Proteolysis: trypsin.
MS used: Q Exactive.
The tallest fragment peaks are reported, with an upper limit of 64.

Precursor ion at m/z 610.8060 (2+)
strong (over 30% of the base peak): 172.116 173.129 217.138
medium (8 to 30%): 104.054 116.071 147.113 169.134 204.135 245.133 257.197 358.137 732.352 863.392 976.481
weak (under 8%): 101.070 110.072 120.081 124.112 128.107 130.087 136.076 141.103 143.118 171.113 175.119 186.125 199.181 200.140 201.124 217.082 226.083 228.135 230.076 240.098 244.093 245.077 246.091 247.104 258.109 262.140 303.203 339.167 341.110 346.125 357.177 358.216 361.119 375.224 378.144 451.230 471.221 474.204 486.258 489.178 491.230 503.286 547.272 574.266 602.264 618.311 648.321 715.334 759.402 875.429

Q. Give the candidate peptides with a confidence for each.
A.
  MIIMNDQLDK (99%)

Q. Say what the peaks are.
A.
* 147.11 = y1
* 262.14 = y2
* 375.22 = y3
* 503.29 = y4
* 618.31 = y5
* 732.35 = y6
* 863.39 = y7
* 976.48 = y8
* 245.13 = b2
* 358.22 = b3
* 130.09 = y1-NH3
* 486.26 = y4-NH3
* 715.33 = y6-NH3
* 217.14 = a2
* 230.08 = int ND
* 244.09 = int DQ
* 246.09 = int MN
* 357.18 = int DQL
* 358.14 = int NDQ
* 361.12 = int MND
* 471.22 = int NDQL
* 474.20 = int IMND
* 489.18 = int MNDQ
* 101.07 = imm Q
* 104.05 = imm M